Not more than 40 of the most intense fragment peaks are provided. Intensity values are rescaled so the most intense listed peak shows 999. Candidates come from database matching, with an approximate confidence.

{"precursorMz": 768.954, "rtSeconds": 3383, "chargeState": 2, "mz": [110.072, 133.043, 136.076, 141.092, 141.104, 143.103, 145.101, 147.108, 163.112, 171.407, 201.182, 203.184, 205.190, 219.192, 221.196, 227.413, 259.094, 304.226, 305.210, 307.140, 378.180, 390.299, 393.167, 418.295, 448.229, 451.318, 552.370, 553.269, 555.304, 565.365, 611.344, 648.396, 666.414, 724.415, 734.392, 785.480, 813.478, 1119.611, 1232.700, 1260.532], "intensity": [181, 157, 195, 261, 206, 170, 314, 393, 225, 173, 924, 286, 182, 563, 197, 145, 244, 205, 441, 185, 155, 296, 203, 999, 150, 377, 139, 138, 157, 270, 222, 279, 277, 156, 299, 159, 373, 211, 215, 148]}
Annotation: b1 = 418.30 | tag ion = 305.21 | y1 = 451.32 | b4 = 813.48 | a1 = 390.30 | b3-H2O = 648.40 | b3 = 666.41 | b2 = 565.37 | y2 = 611.34 | y6 = 1119.61 | a4 = 785.48 | imm C(cam) = 133.04
Candidate peptides:
  (itraq8)-IFTFIC(cam)K(itraq8) | fairly confident
Chemical formula: C59[13C]14H117N15[15N]2O16S; Monoisotopic mass: 1535.8995 Da; Observed mass: 1535.893 Da

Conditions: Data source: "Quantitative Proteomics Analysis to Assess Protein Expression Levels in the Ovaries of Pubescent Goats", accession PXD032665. The sample was prepared from Capra hircus. Sample conditions: strain: Anhui white goat; material: ovary; itraq mix: prepubertal and pubertal ovaries. enzyme=trypsin. Spectrometer: Q Exactive HF.